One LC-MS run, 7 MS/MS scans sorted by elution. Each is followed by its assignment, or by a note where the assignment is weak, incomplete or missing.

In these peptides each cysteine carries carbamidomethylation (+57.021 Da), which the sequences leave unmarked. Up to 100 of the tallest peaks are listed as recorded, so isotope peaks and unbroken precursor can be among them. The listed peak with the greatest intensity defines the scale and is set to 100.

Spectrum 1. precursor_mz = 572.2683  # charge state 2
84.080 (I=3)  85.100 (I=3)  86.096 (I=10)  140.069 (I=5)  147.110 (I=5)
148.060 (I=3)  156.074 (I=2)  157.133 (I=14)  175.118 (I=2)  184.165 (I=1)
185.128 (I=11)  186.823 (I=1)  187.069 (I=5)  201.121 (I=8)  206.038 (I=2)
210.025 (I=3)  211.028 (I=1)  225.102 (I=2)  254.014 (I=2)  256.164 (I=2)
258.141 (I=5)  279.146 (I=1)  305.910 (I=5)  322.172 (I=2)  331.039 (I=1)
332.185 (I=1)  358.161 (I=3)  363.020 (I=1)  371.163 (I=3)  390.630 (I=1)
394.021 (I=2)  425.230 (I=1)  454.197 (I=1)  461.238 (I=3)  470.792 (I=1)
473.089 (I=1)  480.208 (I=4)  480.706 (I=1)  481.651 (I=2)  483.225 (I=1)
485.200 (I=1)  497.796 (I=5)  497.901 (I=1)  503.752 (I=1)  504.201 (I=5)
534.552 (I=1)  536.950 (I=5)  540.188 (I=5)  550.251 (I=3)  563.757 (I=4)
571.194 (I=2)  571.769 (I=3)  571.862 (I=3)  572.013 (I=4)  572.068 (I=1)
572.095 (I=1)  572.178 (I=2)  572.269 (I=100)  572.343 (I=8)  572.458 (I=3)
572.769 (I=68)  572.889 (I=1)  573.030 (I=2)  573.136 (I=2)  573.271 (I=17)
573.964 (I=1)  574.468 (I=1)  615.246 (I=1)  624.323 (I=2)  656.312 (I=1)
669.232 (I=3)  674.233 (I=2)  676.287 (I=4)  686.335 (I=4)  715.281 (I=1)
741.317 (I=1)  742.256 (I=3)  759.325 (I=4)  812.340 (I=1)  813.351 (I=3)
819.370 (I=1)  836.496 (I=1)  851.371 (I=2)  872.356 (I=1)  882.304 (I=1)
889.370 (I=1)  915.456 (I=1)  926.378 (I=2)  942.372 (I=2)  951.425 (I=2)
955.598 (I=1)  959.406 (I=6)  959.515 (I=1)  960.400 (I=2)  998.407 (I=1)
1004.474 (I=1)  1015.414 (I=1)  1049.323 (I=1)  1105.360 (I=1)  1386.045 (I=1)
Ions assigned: y1 +K at 147.11; y4 +EGQ at 461.24; y6 +FE[Cation:Na] at 759.33; y8 +AE at 959.41; y8^2 at 480.21; b2 +AI at 185.13; b3 +A at 256.16; b7 at 812.34; y2-NH3 at 258.14; y6-H2O at 741.32; y6-H2O^2 at 371.16; y8-NH3 at 942.37; a2 at 157.13; prec-NH3^2 at 563.76; prec^2 at 572.27; imm(K-NH3) at 84.08; imm(L/I) at 86.10; y8^2 isotope at 480.71; prec^2 isotope at 572.77
First choice: AIAEFEEGQK and a sodium ion in place of a proton (+21.982 Da), position not fixed by the fragments - 0.90
Protein: Large ribosomal subunit protein eL21 (rpl21R, I3R877)

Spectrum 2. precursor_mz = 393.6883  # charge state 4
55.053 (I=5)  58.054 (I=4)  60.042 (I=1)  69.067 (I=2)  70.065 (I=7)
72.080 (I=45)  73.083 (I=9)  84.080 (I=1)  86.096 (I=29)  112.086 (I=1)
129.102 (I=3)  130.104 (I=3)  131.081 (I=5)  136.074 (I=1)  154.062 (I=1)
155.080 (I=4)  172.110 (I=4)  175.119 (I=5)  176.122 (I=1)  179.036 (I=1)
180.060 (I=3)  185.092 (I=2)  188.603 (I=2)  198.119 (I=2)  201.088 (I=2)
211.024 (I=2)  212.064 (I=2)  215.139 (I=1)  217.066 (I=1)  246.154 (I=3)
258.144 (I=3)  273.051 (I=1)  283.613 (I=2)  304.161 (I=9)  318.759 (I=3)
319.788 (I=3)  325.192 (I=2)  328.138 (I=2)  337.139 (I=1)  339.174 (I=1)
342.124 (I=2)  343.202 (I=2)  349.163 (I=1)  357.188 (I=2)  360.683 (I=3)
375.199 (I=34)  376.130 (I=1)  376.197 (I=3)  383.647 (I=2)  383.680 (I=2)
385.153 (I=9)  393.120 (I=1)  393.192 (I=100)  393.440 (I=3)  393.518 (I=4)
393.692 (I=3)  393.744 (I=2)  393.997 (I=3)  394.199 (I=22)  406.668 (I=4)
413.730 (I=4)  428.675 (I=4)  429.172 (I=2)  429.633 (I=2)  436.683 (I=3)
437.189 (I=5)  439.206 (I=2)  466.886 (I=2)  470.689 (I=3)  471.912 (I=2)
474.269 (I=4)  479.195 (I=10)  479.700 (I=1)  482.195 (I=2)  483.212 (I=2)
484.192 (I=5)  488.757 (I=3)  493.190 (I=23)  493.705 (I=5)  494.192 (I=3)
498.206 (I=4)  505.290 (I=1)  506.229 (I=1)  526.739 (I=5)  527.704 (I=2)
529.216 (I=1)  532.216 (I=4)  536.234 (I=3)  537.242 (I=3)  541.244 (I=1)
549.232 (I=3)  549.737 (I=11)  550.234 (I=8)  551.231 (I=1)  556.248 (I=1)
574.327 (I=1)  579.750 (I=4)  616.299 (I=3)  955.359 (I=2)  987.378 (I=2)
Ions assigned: y1 +R at 175.12; y2 +E at 304.16; y3 +A at 375.20; y4 +V at 474.27; y10^2 at 579.75; b4 at 343.20; y3-H2O at 357.19; b4-H2O at 325.19; a2 at 131.08; imm(V) at 72.08; imm(L/I) at 86.10; imm(R-NH3) at 112.09; imm(V) isotope at 73.08; y1 isotope at 176.12
First choice: SALAATTDSELVAER with a potassium ion in place of a proton (+37.956 Da) (unlocalised) - 0.40; alternatively other - 0.60

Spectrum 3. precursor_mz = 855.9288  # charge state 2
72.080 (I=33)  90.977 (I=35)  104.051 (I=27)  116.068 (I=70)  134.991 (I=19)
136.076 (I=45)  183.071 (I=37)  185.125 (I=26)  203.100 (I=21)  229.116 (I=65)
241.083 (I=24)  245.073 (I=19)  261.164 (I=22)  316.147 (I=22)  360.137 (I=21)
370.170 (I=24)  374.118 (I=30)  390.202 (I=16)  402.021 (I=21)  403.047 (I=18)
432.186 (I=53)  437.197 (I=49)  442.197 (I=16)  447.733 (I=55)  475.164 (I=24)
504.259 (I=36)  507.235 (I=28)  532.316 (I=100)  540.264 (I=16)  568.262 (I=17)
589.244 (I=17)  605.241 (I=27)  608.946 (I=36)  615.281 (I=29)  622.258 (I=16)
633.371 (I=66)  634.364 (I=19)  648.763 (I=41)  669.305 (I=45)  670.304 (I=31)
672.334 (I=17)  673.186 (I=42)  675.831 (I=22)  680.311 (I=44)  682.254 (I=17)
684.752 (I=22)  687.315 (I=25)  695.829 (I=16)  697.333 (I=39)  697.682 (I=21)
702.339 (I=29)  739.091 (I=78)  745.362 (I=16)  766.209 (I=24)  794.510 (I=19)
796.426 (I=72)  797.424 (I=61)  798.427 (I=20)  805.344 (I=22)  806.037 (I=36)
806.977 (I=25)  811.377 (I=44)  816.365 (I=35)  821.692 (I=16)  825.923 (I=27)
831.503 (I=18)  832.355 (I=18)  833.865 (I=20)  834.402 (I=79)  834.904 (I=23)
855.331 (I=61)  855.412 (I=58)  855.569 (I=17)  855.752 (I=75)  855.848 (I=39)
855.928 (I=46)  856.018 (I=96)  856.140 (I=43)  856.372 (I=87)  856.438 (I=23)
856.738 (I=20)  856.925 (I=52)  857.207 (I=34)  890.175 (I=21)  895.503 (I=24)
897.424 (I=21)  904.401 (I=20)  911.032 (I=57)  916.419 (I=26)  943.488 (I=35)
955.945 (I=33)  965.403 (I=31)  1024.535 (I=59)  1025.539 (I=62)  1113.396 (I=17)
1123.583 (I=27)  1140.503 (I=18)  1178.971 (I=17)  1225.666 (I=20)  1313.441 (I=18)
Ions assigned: y4 at 532.32; y5 +T at 633.37; y6 +Y at 796.43; y7 +V at 895.50; y8 +E at 1024.54; y9 +V at 1123.58; b2 +ID at 229.12; b6 at 687.32; b7 +E at 816.37; y8-NH3^2 at 504.26; b6-H2O at 669.31; b8-H2O at 897.42; prec^2 at 855.93; int. EET at 360.14; int. DEE at 374.12; int. DEET at 475.16; imm(V) at 72.08; imm(Y) at 136.08; b6-H2O isotope at 670.30; y6 isotope at 797.42; y6 2nd isotope at 798.43; y8 isotope at 1025.54
First choice: IDEETVEVYTSVK[Carbamyl]R - 0.90
Modified residues: carbamylation on K13; Calculated mass: 1709.8472 Da; Bond coverage: 7 of 13; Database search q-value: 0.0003; Protein: Nitrous-oxide reductase (nosZ, I3R9L6); Order not shown by the fragments: I1-D2, E3-T5, S11-R14

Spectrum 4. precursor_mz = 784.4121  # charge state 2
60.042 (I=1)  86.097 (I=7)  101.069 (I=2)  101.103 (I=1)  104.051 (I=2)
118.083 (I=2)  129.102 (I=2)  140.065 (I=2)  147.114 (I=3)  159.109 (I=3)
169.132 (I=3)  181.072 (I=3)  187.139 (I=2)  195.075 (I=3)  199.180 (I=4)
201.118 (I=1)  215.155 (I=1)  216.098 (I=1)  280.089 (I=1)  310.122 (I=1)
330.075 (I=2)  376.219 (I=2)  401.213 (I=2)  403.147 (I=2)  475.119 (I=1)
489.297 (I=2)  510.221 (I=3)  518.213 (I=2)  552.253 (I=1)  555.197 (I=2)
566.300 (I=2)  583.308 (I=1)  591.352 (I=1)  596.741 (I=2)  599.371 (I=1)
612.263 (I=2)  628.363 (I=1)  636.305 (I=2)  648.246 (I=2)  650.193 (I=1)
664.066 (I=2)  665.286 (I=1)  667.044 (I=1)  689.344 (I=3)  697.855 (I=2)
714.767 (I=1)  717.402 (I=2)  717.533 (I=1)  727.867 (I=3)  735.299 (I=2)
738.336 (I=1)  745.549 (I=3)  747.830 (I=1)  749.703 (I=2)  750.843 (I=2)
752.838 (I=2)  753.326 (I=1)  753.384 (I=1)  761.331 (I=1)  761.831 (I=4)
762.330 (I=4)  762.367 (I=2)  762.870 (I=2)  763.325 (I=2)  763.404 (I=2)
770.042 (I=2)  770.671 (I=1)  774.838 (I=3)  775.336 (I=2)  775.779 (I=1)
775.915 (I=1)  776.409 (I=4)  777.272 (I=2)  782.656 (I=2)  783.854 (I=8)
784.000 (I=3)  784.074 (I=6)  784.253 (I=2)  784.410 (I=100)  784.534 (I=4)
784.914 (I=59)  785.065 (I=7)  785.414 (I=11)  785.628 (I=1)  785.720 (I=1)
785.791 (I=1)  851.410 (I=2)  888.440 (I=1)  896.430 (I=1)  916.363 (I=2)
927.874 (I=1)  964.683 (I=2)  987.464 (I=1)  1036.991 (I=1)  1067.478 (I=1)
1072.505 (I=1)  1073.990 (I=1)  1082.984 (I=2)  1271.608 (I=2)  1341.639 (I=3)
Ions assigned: y1 +K at 147.11; y3 +TQ at 376.22; y4 +L at 489.30; y6 +EV at 717.40; y12 at 1341.64; y13^2 +L at 727.87; b8 at 851.41; y1-H2O at 129.10; a2 at 199.18; prec-NH3^2 at 775.92; prec^2 at 784.41; imm(L/I) at 86.10; imm(Q) at 101.07; prec^2 isotope at 784.91; prec^2 2nd isotope at 785.41
First choice: ILAESLSDEVLTQK with a sodium ion in place of a proton (+21.982 Da) (unlocalised) - 0.35; alternatively other - 0.65

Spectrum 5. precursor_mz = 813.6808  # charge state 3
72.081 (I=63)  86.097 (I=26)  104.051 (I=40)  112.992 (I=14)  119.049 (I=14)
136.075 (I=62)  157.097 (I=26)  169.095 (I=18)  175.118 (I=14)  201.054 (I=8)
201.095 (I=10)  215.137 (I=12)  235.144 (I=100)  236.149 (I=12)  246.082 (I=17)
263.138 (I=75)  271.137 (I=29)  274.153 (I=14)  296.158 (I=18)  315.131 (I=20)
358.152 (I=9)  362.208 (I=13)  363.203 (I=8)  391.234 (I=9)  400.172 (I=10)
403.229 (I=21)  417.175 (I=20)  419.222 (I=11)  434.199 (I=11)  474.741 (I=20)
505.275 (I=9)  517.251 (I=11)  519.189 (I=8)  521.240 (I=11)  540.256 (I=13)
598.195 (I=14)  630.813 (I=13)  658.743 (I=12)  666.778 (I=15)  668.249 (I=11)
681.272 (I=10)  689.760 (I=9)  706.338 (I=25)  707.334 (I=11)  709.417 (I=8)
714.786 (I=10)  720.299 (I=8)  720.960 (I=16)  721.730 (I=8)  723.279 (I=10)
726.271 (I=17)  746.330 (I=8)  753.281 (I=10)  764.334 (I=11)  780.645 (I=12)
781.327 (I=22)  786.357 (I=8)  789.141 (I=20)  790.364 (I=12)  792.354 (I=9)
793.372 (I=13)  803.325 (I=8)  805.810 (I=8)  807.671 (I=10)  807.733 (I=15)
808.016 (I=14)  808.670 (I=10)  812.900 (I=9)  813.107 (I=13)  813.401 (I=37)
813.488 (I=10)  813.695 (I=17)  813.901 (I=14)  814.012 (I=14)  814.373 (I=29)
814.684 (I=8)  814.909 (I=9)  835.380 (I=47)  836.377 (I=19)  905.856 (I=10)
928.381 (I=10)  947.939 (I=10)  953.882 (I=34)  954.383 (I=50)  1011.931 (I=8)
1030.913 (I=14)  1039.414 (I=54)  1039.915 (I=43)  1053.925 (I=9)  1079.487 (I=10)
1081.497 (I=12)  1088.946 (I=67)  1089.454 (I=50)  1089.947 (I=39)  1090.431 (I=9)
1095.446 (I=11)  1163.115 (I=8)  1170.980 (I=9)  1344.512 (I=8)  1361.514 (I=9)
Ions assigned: y1 +R at 175.12; y3 +LD at 403.23; y5^2 +TS at 296.16; y6 +D at 706.34; y7 +E at 835.38; y8^2 +L at 474.74; y9 +M at 1079.49; y9^2 at 540.26; y16^2 at 953.88; y18^2 +GN at 1039.41; y19^2 +V at 1088.95; b2 +VY at 263.14; b3 +V at 362.21; b4 +G at 419.22; b7 +NPY at 793.37; y13-H2O^2 at 746.33; y18-NH3^2 at 1030.91; a2 at 235.14; a4 at 391.23; prec-H2O^3 at 807.67; prec-NH3^3 at 808.02; int. VG at 157.10; int. VGN at 271.14; imm(V) at 72.08; imm(L/I) at 86.10; imm(M) at 104.05; imm(Y) at 136.08; a2 isotope at 236.15; y7 isotope at 836.38; y16^2 isotope at 954.38; y18^2 isotope at 1039.92; y19^2 isotope at 1089.45; y19^2 2nd isotope at 1089.95
First choice: VYVGNPYDEDGEMLEDTSLDR + a sodium ion in place of a proton (+21.982 Da) (site open) - 0.90
Protein: Large ribosomal subunit protein uL13 (rpl13P, I3R8A4)

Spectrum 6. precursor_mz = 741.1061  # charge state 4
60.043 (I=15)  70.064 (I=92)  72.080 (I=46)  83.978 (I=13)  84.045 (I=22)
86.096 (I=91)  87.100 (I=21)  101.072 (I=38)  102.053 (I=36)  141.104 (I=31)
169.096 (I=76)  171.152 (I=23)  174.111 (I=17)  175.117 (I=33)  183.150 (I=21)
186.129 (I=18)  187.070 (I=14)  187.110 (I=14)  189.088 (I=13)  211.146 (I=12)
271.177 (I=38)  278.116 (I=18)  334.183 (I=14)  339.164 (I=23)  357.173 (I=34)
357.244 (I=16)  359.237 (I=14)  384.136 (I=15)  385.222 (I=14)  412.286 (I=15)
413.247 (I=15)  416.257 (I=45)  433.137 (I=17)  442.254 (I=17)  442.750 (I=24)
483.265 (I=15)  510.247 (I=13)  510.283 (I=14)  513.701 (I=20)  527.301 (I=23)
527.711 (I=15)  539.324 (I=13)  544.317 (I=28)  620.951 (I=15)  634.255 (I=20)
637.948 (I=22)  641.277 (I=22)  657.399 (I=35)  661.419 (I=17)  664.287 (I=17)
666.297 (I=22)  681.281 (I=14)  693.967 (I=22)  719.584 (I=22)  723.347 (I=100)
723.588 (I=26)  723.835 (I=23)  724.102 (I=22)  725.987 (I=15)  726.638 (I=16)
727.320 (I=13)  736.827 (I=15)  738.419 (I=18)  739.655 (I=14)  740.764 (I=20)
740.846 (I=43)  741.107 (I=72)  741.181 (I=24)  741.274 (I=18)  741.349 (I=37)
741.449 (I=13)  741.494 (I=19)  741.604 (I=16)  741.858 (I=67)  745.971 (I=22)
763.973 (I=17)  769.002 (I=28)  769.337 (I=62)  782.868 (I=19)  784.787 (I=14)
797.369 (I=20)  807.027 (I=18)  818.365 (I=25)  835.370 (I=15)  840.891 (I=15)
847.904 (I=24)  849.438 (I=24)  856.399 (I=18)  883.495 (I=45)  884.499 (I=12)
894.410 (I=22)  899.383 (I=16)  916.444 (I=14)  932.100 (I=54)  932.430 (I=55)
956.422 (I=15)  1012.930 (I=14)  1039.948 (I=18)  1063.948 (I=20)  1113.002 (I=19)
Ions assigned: y1 +R at 175.12; y3 +AL at 359.24; y4 +G at 416.26; y5 +Q at 544.32; y6 +L at 657.40; y8 +PE at 883.50; y8^2 at 442.25; y14^2 at 782.87; y20^2 at 1113.00; y26^4 at 723.35; b2 +AP at 169.10; b5 +IDI at 510.28; y2-NH3 at 271.18; y5-NH3 at 527.30; a2 at 141.10; prec^4 at 741.11; int. DIQ at 357.17; int. EGMD at 433.14; imm(P) at 70.06; imm(V) at 72.08; imm(E-H2O) at 84.05; imm(L/I) at 86.10; imm(Q) at 101.07; imm(E) at 102.05; imm(L/I) isotope at 87.10; y8 isotope at 884.50
First choice: APIDIQVVEGMDEIFPGNDPELQGALR, carrying a potassium ion in place of a proton (+37.956 Da) at an undetermined site - 0.40; alternatively other - 0.60

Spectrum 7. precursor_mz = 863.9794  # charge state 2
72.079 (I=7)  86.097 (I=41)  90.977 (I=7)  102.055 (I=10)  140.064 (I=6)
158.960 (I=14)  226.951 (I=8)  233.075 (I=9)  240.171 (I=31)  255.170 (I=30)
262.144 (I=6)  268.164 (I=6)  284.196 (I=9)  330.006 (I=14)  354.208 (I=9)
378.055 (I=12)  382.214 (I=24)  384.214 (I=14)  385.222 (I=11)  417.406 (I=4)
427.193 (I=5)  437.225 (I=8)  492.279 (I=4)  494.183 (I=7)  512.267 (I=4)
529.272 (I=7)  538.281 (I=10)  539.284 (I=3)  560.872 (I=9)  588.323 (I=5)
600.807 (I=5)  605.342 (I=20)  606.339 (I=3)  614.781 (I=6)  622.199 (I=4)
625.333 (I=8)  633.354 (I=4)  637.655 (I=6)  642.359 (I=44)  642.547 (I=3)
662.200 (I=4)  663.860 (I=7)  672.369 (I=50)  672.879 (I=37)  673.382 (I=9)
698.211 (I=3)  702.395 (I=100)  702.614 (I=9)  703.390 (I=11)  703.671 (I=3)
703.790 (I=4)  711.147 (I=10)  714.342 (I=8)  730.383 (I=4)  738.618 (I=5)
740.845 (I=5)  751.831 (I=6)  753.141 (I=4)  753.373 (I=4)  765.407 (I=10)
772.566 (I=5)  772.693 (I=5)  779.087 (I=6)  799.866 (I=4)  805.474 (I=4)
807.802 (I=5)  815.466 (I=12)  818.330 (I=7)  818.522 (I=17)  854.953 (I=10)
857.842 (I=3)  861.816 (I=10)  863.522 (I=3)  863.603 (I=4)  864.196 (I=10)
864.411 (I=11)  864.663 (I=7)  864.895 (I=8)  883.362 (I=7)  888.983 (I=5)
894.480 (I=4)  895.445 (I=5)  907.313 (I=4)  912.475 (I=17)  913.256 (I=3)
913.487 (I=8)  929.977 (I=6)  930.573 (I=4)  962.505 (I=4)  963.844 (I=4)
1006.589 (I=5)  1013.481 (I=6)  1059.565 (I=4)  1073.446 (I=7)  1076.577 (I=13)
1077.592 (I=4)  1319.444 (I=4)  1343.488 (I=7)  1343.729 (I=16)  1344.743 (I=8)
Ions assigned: y2 +SR at 262.14; y5 +PFV at 605.34; y6 +P at 702.40; y7 +I at 815.47; y9 +NF at 1076.58; y12 +PGI at 1343.73; y12^2 at 672.37; b2 +[Formyl]-LL at 255.17; b3 +E at 384.21; b5 +PG at 538.28; b7 +IN at 765.41; b8 +F at 912.48; y5-NH3 at 588.32; y9-NH3 at 1059.57; y12-NH3^2 at 663.86; b6-H2O at 633.35; b8-H2O at 894.48; b8-NH3 at 895.45; prec-H2O^2 at 854.95; int. PGI at 268.16; int. PGINF at 529.27; int. PGINFI at 642.36; imm(V) at 72.08; imm(L/I) at 86.10; imm(E) at 102.06; b5 isotope at 539.28; y12 isotope at 1344.74
First choice: [Formyl]-LLEPGINFIPPFVSR - 0.85; alternatively other - 0.15
Modified residues: formylation on the N-terminus; Calculated mass: 1725.9454 Da; Bond coverage: 9 of 14; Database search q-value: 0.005; Protein: Phosphoesterase (hflC, I3R2N0); Order not shown by the fragments: L1-L2, P4-G5, P11-V13, S14-R15

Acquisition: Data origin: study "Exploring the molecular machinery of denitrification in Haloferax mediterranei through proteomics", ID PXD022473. Source organism: Haloferax mediterranei ATCC 33500. The sample: strain: R-4 (ATCC 33500); material: membrane fraction (detergent micelles); genotype: wild type; treatment: anaerobic with 50 mM nitrate (denitrifying); time: 6 days anaerobic incubation; medium: 20% salt water with 0.5% yeast extract; extract: Triton X-100 solubilised membrane proteins; method: reversed-phase peptide LC, positive ESI QTOF, Auto MS/MS. The digesting enzyme was trypsin. Precursors were fragmented using CID.